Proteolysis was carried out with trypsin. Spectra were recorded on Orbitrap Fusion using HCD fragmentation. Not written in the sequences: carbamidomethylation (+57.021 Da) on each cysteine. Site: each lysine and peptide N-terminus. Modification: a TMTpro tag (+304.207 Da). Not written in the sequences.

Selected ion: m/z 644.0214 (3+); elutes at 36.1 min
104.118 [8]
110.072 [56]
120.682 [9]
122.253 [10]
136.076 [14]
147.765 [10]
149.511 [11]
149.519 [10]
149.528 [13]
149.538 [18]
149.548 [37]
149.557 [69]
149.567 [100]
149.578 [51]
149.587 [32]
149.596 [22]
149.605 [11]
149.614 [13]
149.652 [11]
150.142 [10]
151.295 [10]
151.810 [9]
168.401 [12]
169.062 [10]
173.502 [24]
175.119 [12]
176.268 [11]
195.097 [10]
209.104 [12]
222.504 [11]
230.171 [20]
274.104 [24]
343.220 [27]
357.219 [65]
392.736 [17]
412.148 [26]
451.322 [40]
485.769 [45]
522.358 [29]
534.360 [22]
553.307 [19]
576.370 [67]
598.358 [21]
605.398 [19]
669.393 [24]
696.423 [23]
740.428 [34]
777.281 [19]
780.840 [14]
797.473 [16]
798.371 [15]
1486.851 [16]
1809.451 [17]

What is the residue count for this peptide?
13 residues.

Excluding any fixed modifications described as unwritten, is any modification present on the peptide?
No.

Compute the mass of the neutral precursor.
Neutral mass: 1929.042 Da; formula: (m/z − 1.00728) × 3.

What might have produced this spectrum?
1. VTAHAEGYTSSAK (0.99)

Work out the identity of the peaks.
y1 = 451.32, y2 = 522.36, y4 = 696.42, y5 = 797.47, b3 = 576.37, b4++ = 357.22, b5++ = 392.74, b7++ = 485.77, imm H = 110.07, imm Y = 136.08

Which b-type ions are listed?
b3, b4, b5 and b7.

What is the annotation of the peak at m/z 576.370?
The peak at m/z 576.370 is the ion b3, which here means the first 3 residues (VTA), charge 1+.

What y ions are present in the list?
y1, y2, y4 and y5.